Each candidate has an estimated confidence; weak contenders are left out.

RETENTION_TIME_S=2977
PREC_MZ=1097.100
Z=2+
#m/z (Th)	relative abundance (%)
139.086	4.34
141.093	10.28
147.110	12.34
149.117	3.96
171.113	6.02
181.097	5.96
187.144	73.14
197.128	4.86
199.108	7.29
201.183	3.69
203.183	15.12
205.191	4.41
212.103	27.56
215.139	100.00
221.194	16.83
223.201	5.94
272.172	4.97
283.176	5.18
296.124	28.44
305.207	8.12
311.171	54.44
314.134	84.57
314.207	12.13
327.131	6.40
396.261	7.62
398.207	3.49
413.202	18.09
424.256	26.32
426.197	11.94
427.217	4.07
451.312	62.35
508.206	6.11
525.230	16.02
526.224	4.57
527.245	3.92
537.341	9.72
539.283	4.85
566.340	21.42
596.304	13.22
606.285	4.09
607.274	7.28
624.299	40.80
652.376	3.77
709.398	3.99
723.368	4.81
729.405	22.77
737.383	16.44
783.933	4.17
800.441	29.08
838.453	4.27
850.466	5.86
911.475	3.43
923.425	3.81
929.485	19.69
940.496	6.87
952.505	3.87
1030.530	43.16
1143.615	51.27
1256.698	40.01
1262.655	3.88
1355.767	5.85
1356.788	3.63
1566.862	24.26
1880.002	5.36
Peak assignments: y1 +K[iTRAQ8plex] at 451.312 | y2 +D at 566.340 | y3 +Y at 729.405 | y4 +A at 800.441 | y5 +E at 929.485 | y6 +T at 1030.530 | y7 +L at 1143.615 | y8 +I at 1256.698 | y9 +V at 1355.767 | y11 +PN at 1566.862 | y11++ at 783.933 | y14 +PTD at 1880.002 | y14++ at 940.496 | b2 +TI at 215.139 | b3 +V at 314.207 | y5-H2O at 911.475 | b2-H2O at 197.128 | a2 at 187.144 | internal-PT-CO at 171.113 | internal-PT-H2O at 181.097 | internal-PT at 199.108 | internal-PN at 212.103 | internal-PTD-H2O at 296.124 | internal-PNV at 311.171 | internal-PTD at 314.134 | internal-DPN at 327.131 | internal-VPTD at 413.202 | internal-PNVI at 424.256 | internal-DPNV at 426.197 | internal-PTDPN at 525.230 | internal-PNVIL at 537.341 | internal-PTDPNV at 624.299
Ranking:
- TIVPTDPNVILTEAYDK[iTRAQ8plex] [confident, 99%]
PTMs: an iTRAQ 8-plex tag on K17
Theoretical neutral mass: 2192.1883 Da
Cleavages seen: 12 of 16
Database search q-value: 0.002
Observed mass: 2192.185 Da
Order taken from the database: T1-I2, P4-D6, P7-N8

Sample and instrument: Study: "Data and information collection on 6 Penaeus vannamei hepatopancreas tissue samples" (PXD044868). Organism: Penaeus vannamei. Sample conditions: material: hepatopancreas; treatment: white spot syndrome virus infection; time: 12 h post infection. The digestion used trypsin. MS/MS acquired on Q Exactive HF.